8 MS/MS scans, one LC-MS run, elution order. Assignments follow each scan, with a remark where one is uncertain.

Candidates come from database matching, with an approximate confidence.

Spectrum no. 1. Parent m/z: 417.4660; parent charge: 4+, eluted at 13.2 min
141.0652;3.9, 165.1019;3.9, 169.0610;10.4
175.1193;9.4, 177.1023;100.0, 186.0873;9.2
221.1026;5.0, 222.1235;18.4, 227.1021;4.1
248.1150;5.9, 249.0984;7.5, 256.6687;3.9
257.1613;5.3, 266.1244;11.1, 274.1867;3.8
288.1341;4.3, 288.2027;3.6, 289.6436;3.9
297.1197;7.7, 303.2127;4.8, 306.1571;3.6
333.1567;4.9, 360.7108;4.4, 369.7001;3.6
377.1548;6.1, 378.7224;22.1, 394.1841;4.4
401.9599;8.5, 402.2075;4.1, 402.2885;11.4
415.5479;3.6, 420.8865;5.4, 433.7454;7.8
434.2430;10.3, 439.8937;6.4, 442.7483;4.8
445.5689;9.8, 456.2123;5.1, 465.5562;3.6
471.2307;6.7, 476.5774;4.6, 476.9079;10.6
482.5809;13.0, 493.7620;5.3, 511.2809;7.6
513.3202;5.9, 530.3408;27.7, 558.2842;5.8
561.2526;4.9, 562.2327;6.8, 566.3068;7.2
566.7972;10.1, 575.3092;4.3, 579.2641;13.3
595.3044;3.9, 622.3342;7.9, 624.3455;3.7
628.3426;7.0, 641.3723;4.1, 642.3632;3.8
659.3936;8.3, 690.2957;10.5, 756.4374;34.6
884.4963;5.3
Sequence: (cam)-FQGQQHQPEQVRK, 0.70; else something else, 0.30
Identified fragments: a_1 = 177.1023; int(QG) = 186.0873; int(PE) = 227.1021; y_4-NH3²⁺ = 257.1613; int(QH) = 266.1244; y_2 = 303.2127; b_2 = 333.1567; y_6²⁺ = 378.7224; int(QQH) = 394.1841; y_3 = 402.2885; y_7-H2O²⁺ = 433.7454; y_7-NH3²⁺ = 434.2430; y_7²⁺ = 442.7483; y_11³⁺ = 445.5689; b_7²⁺ = 456.2123; y_8²⁺ = 511.2809; y_4-NH3 = 513.3202; y_4 = 530.3408; y_9-H2O²⁺ = 566.3068; y_9-NH3²⁺ = 566.7972; y_9²⁺ = 575.3092; y_5-H2O = 641.3723; y_5-NH3 = 642.3632; y_6 = 756.4374; y_7 = 884.4963

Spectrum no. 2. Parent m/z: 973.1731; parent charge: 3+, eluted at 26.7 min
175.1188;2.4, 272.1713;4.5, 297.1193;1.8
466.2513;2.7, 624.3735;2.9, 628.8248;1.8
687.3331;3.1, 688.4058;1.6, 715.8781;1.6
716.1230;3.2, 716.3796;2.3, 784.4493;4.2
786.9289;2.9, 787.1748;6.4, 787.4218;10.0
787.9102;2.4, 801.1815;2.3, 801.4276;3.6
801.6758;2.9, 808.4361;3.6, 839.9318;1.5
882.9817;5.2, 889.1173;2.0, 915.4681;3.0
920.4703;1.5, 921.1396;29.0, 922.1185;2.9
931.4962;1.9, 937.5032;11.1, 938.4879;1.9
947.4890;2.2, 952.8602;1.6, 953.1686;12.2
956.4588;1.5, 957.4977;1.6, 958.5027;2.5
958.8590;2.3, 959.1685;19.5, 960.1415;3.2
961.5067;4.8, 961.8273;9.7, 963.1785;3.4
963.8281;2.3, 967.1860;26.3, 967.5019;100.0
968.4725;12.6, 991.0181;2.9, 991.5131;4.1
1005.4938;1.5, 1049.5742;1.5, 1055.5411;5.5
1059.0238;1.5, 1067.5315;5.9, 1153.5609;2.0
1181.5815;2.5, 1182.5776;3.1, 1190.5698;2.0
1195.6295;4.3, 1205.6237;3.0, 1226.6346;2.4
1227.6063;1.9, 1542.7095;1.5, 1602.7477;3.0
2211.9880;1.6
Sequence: GPFQVVRPPLRQPYESEEWRH(cam)PR, 0.40; else something else, 0.60
Identified fragments: y_1 = 175.1188; y_2 = 272.1713; y_3 = 466.2513; b_11²⁺ = 624.3735; b_12²⁺ = 688.4058; b_7 = 784.4493; y_5 = 808.4361; b_15²⁺ = 882.9817; p-NH3³⁺ = 967.5019; b_17²⁺ = 991.0181; b_17²⁺ isotope = 991.5131; b_18²⁺ = 1055.5411; y_16-NH3²⁺ = 1059.0238; y_16²⁺ = 1067.5315; y_8 = 1153.5609; b_20²⁺ = 1226.6346; y_11 = 1542.7095

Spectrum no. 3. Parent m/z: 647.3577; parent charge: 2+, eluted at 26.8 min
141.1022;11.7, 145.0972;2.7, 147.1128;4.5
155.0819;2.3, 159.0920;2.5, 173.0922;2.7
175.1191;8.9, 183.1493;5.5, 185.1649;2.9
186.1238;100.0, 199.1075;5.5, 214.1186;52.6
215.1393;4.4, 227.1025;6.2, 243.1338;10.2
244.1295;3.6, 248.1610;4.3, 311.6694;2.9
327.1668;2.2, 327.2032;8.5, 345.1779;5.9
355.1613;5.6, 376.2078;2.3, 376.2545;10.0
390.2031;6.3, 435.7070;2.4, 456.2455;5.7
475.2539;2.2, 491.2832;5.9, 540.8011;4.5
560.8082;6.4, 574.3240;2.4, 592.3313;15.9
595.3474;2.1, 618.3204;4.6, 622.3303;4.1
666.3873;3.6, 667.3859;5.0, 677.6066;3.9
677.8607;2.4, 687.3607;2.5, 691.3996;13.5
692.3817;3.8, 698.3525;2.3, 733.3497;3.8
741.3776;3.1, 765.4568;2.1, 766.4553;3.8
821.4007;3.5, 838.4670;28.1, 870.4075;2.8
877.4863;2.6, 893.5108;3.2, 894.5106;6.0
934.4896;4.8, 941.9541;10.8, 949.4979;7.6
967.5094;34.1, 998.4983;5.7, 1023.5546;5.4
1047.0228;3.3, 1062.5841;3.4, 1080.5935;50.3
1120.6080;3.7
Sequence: (cam)-GVIEFVTDKTK, 0.65; else something else, 0.35
Identified fragments: y_1 = 147.1128; a_2 = 186.1238; b_2 = 214.1186; int(IE-CO) = 215.1393; int(IE) = 243.1338; int(DK) = 244.1295; y_2 = 248.1610; int(TDK-H2O) = 327.1668; b_3 = 327.2032; int(TDK) = 345.1779; y_3 = 376.2545; int(IEF) = 390.2031; b_4 = 456.2455; y_8-H2O²⁺ = 475.2539; y_4 = 491.2832; y_9²⁺ = 540.8011; y_5-H2O = 574.3240; y_5 = 592.3313; y_6 = 691.3996; y_7 = 838.4670; y_8-H2O = 949.4979; y_8 = 967.5094; y_9-H2O = 1062.5841; y_9 = 1080.5935

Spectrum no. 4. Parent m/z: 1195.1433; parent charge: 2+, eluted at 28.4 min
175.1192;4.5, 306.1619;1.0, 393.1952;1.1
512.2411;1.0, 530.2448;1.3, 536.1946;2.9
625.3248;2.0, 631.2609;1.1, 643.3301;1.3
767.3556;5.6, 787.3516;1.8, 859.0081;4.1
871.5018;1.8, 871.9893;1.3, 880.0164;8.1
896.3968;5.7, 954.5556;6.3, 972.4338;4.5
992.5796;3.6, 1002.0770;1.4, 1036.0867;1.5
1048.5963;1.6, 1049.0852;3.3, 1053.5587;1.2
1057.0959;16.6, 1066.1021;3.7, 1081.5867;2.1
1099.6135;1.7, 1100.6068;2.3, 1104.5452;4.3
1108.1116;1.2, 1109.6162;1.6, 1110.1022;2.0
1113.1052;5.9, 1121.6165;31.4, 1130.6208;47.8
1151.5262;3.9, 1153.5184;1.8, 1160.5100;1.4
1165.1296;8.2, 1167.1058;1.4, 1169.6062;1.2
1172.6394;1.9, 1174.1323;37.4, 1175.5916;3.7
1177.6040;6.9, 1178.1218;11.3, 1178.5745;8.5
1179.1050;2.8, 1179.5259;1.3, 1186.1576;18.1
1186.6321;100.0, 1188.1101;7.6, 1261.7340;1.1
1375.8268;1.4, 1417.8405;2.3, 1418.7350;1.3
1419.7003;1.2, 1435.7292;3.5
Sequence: VQGPFGVIRPPLRGQRPQEEE, 0.90
Identified fragments: b_5-NH3 = 512.2411; y_5 = 631.2609; y_6 = 787.3516; b_16-NH3²⁺ = 871.5018; b_16²⁺ = 880.0164; b_9 = 954.5556; y_8 = 972.4338; b_18²⁺ = 992.5796; b_19-NH3²⁺ = 1048.5963; b_19²⁺ = 1057.0959; y_19²⁺ = 1081.5867; b_20-NH3²⁺ = 1113.1052; b_20²⁺ = 1121.6165; p-H2O²⁺ = 1186.1576; p-NH3²⁺ = 1186.6321; b_12 = 1261.7340; b_13 = 1417.8405; y_12 = 1435.7292

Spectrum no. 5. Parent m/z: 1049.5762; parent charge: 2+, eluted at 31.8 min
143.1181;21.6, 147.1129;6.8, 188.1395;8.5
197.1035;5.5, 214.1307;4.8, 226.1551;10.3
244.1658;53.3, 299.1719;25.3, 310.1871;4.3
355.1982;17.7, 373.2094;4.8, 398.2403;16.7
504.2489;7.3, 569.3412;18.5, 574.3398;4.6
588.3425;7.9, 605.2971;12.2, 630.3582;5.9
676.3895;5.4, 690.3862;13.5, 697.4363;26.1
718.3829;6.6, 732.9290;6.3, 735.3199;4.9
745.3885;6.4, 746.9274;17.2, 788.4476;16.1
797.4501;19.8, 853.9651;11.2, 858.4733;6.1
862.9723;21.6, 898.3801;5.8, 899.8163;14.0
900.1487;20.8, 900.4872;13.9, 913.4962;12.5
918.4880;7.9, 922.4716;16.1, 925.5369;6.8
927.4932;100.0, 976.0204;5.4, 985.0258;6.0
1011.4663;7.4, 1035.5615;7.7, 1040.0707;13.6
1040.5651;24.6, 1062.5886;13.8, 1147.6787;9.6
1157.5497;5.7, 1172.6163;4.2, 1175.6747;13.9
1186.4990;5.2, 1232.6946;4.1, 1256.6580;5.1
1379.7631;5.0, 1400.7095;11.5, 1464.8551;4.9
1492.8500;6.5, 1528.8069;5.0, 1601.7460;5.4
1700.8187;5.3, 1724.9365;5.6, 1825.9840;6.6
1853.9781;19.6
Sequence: GRIIEKPMHIGFLTMEPK isolated at M+1, 0.99
Identified fragments: y_1 = 147.1129; b_2-NH3 = 197.1035; b_2 = 214.1307; y_2-H2O = 226.1551; y_2 = 244.1658; b_3-NH3 = 310.1871; y_3-H2O = 355.1982; y_3 = 373.2094; y_4 = 504.2489; b_5 = 569.3412; b_10²⁺ = 588.3425; y_5 = 605.2971; b_12²⁺ = 690.3862; b_6 = 697.4363; y_6 = 718.3829; b_13²⁺ = 746.9274; b_14-H2O²⁺ = 788.4476; b_14²⁺ = 797.4501; b_15-H2O²⁺ = 853.9651; b_15²⁺ = 862.9723; b_16-H2O²⁺ = 918.4880; y_8 = 922.4716; b_8 = 925.5369; b_16²⁺ = 927.4932; b_17²⁺ = 976.0204; y_9 = 1035.5615; p-H2O²⁺ = 1040.0707; p-NH3²⁺ = 1040.5651; b_9 = 1062.5886; a_10 = 1147.6787; y_10 = 1172.6163; b_10 = 1175.6747; b_11 = 1232.6946; b_12 = 1379.7631; y_12 = 1400.7095; a_13 = 1464.8551; b_13 = 1492.8500; y_13 = 1528.8069; b_15 = 1724.9365; a_16 = 1825.9840; b_16 = 1853.9781

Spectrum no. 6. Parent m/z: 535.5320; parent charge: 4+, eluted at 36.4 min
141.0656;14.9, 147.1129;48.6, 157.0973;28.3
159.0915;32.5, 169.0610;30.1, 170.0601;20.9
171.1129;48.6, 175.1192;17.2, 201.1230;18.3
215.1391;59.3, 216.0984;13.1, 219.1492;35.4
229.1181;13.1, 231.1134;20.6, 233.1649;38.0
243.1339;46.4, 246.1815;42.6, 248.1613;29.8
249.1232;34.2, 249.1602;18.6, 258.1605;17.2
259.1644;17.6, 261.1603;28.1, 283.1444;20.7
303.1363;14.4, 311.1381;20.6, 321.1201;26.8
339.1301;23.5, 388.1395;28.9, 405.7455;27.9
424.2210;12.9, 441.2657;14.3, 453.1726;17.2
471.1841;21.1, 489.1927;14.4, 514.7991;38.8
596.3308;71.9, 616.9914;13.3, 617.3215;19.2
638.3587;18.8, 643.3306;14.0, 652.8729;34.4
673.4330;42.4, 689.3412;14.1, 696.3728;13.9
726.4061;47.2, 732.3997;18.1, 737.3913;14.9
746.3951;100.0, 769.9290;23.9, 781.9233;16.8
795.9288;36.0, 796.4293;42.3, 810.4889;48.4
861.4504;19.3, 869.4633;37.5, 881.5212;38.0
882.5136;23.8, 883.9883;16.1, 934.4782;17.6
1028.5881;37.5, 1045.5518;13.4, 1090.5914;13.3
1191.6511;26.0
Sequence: EGSTNPTFLYFAHGLKEVK isolated at M+1, 0.99
Identified fragments: y_1 = 147.1129; b_2-H2O = 169.0610; y_2 = 246.1815; y_7²⁺ = 405.7455; int(FLY) = 424.2210; y_8²⁺ = 441.2657; b_5-H2O = 471.1841; b_5 = 489.1927; y_9²⁺ = 514.7991; y_10²⁺ = 596.3308; y_11²⁺ = 652.8729; y_12²⁺ = 726.4061; y_7 = 810.4889; y_8 = 881.5212; y_9 = 1028.5881; y_10 = 1191.6511

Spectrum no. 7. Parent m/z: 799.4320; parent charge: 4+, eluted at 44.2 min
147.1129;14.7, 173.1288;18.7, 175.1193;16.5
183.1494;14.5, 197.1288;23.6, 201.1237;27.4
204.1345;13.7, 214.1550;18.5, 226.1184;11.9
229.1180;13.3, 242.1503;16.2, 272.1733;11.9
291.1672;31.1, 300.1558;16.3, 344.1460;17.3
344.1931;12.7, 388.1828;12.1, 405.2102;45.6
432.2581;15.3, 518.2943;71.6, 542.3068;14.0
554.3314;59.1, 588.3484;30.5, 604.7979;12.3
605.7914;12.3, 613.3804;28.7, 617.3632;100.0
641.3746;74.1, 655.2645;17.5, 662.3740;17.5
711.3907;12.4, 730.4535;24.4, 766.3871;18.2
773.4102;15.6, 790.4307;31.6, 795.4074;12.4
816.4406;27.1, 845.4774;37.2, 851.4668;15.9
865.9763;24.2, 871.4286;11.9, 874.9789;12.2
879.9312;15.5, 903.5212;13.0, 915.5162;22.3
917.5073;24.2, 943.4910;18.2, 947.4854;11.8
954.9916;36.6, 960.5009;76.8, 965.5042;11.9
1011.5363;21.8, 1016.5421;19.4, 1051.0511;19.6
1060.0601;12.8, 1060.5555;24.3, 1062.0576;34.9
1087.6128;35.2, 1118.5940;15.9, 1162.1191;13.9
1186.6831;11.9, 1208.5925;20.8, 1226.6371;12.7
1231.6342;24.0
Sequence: KSQPIPAENNEPVKVVVSDSLDDIVLNSGK isolated at M+3, 0.99
Identified fragments: y_1 = 147.1129; int(SL-CO) = 173.1288; int(PV) = 197.1288; int(SL) = 201.1237; y_2 = 204.1345; int(QP) = 226.1184; int(LD) = 229.1180; y_3 = 291.1672; int(LDD) = 344.1460; b_3 = 344.1931; y_4-NH3 = 388.1828; y_4 = 405.2102; y_5 = 518.2943; b_5 = 554.3314; b_11²⁺ = 604.7979; y_6 = 617.3632; y_7 = 730.4535; b_15²⁺ = 816.4406; y_8 = 845.4774; b_8 = 851.4668; b_16²⁺ = 865.9763; b_17²⁺ = 915.5162; y_9 = 960.5009; b_9 = 965.5042; b_19²⁺ = 1016.5421; b_20-H2O²⁺ = 1051.0511; b_20²⁺ = 1060.0601; b_20²⁺ isotope = 1060.5555; y_22-H2O²⁺ = 1162.1191; b_11 = 1208.5925; y_23-H2O²⁺ = 1226.6371; b_23²⁺ = 1231.6342

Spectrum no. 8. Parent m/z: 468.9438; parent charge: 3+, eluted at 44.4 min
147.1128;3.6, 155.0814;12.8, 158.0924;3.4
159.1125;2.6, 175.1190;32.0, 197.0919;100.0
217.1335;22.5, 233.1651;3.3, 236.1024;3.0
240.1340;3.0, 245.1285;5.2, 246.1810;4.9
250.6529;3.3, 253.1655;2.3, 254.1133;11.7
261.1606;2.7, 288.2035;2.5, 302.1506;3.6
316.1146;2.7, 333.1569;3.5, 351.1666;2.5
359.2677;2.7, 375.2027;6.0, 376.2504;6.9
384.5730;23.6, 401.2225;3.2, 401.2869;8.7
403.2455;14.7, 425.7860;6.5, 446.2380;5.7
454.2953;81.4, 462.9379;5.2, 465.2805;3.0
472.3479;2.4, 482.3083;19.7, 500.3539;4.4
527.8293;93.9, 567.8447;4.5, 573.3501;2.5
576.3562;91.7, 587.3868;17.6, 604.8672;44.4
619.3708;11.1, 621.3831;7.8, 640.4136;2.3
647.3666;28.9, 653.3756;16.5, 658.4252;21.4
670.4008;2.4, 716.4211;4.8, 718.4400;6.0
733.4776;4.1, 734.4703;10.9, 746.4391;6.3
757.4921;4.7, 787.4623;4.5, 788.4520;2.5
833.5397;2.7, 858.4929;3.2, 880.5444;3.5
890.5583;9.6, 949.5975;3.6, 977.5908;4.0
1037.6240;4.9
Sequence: VN(-nh3)GPFGVIRPPLR, 0.75; else something else, 0.25
Identified fragments: int(GP) = 155.0814; y_1-NH3 = 158.0924; y_1 = 175.1190; b_2 = 197.0919; int(PF-CO) = 217.1335; b_3-H2O = 236.1024; int(PF) = 245.1285; b_3 = 254.1133; y_2 = 288.2035; int(GPF) = 302.1506; b_4-H2O = 333.1569; b_4 = 351.1666; y_6²⁺ = 376.2504; y_10³⁺ = 384.5730; y_7²⁺ = 425.7860; y_8²⁺ = 454.2953; p-H2O³⁺ = 462.9379; y_4-NH3 = 465.2805; y_4 = 482.3083; y_9²⁺ = 527.8293; y_10-NH3²⁺ = 567.8447; y_10²⁺ = 576.3562; y_11²⁺ = 604.8672; y_5-NH3 = 621.3831; y_12²⁺ = 653.3756; int(PFGVIR) = 670.4008; y_6-NH3 = 734.4703; y_7-NH3 = 833.5397; y_8-NH3 = 890.5583; y_9-NH3 = 1037.6240

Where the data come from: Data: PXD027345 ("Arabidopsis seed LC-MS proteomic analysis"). Organism: Arabidopsis thaliana. Freeze-dried seeds extracted in Tris/sucrose/KCl/MgCl2 buffer with cycloheximide and chloramphenicol; chloroform/methanol precipitation; tryptic digest; Oasis HLB SPE cleanup; nanoAcquity 2-D UPLC coupled to Q Exactive HF. The sample: strain: Columbia-0; material: germinating seeds; genotype: wild type; extract: total protein, chloroform/methanol precipitation, tryptic digest. The digestion used trypsin. Instrument: Q Exactive HF (fragmentation by HCD).